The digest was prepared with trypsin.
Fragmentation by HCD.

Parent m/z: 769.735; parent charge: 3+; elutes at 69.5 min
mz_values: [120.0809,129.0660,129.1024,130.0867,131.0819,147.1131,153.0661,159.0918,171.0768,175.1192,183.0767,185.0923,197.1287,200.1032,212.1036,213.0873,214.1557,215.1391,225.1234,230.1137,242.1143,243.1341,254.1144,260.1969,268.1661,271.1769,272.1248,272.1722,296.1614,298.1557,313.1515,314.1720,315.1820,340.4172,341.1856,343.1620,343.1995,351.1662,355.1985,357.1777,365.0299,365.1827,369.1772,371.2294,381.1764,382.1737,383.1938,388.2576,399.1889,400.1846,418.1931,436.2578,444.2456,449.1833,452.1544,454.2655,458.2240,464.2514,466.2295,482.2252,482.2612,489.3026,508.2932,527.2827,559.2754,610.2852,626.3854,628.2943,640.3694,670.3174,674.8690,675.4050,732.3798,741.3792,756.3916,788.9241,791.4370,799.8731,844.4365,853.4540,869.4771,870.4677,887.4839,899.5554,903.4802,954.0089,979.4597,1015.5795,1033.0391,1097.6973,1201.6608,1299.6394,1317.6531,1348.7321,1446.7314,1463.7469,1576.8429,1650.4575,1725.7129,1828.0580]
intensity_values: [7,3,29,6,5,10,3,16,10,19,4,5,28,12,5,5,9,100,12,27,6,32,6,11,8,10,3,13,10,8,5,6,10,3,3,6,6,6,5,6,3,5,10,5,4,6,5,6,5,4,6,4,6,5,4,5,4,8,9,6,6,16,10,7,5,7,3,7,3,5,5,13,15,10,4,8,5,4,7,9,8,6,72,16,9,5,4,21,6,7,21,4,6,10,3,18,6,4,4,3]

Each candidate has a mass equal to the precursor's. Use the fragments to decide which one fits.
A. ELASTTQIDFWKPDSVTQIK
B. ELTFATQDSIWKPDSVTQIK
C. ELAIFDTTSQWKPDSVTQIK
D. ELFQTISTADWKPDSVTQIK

Chosen: A (ELASTTQIDFWKPDSVTQIK). Matched ions (b and y): 22 for A, 12 for B, 13 for C and 13 for D.

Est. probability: 99%
Assigned peaks:
immonium F 120.0809
y1-H2O 129.1024
y1-NH3 130.0867
y1 147.1131
immonium W 159.0918
internal PD-CO 185.0923
internal TQ-H2O 212.1036
internal PD 213.0873
a2 215.1391
b2-H2O 225.1234
internal TQ 230.1137
b2 243.1341
y2 260.1969
b3-H2O 296.1614
b3 314.1720
internal WK 315.1820
internal KPD 341.1856
internal TQI 343.1995
internal QID 357.1777
y3-NH3 371.2294
b4-H2O 383.1938
y3 388.2576
internal PDSV 399.1889
internal STTQ 418.1931
y8²⁺ 444.2456
internal DFW 449.1833
internal TQID 458.2240
y4 489.3026
y9²⁺ 508.2932
internal PDSVTQ 628.2943
y11²⁺ 674.8690
y6 675.4050
y12²⁺ 732.3798
y13²⁺ 788.9241
b8 844.4365
y8-H2O 869.4771
y8-NH3 870.4677
y8 887.4839
y15²⁺ 903.4802
y16²⁺ 954.0089
y9 1015.5795
y18²⁺ 1033.0391
y10 1201.6608
y11 1348.7321
y12-NH3 1446.7314
y12 1463.7469
y13 1576.8429